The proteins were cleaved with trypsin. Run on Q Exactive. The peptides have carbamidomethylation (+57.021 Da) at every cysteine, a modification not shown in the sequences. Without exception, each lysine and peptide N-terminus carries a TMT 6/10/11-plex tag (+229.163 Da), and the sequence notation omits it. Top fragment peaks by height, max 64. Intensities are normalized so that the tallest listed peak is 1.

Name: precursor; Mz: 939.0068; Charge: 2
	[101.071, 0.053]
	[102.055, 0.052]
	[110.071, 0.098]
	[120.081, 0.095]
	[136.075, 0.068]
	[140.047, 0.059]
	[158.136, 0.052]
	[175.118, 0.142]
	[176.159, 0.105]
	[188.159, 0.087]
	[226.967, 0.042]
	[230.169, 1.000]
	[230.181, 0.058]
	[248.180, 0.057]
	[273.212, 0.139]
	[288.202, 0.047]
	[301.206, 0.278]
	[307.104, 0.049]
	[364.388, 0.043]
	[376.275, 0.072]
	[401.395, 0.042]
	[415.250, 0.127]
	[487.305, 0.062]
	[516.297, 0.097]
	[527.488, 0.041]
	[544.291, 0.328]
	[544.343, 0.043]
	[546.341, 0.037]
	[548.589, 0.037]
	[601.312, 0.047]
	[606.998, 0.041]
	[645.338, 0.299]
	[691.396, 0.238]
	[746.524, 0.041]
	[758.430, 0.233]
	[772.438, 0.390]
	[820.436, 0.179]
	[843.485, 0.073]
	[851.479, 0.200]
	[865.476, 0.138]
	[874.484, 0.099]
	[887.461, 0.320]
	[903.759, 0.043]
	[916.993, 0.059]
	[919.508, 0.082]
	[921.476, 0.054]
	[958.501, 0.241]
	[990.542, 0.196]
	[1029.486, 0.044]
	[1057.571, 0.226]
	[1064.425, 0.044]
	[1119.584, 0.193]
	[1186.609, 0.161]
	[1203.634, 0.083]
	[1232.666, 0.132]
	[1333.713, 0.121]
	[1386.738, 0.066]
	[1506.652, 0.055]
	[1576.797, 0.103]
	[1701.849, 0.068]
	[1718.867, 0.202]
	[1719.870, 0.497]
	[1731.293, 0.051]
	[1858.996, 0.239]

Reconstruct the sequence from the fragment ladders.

For precursor m/z 939.0068 and charge 2+: neutral mass 1875.999 Da.

We read the y series from the C-terminus, starting from water plus a proton (19.018):
y? 691.396: +672.378 = a gap, left open
y? 820.436: +129.040 = E
y? 919.508: +99.072 = V
y? 990.542: +71.034 = A
y? 1119.584: +129.042 = E
y? 1232.666: +113.082 = L/I
y? 1333.713: +101.047 = T
y? 1576.797: +243.084 = a gap consistent with D + Q, or E + N, or G + W
MH+ exceeds the last y ion by 300.21, corresponding to A with the terminal +229.16

b-ion series, N-terminus onward, starting at 1.007 (a proton):
b1 301.206: +300.199 = A with the terminal +229.16
b2 415.250: +114.044 = N
b3 544.291: +129.041 = E
b4 645.338: +101.047 = T
b5 758.430: +113.092 = L/I
b6 887.461: +129.031 = E
b7 958.501: +71.040 = A
b8 1057.571: +99.070 = V
b9 1186.609: +129.038 = E
From: last b ion; to: whole peptide (MH+ - H2O); difference: 672.39 = a gap, left open

What the steps support is ANETLEAVE{672.378}; they leave the rest open. L = Leu or Ile.

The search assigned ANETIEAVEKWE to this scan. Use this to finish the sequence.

- K[TMT6plex]WE: calculated 672.380, observed 672.378
The whole peptide comes to 1875.998 Da, against 1875.999 measured.

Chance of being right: 0.99
Peak assignments:
102.055 Imm-E
230.169 intact tag
273.212 a1
301.206 b1
415.250 b2
487.305 int. EK
516.297 a3
544.291 b3
544.343 int. KW
645.338 b4
691.396 y3
758.430 b5
772.438 b10^2
820.436 y4
865.476 b11^2
887.461 b6
919.508 y5
958.501 b7
990.542 y6
1057.571 b8
1119.584 y7
1186.609 b9
1232.666 y8
1333.713 y9
1576.797 y11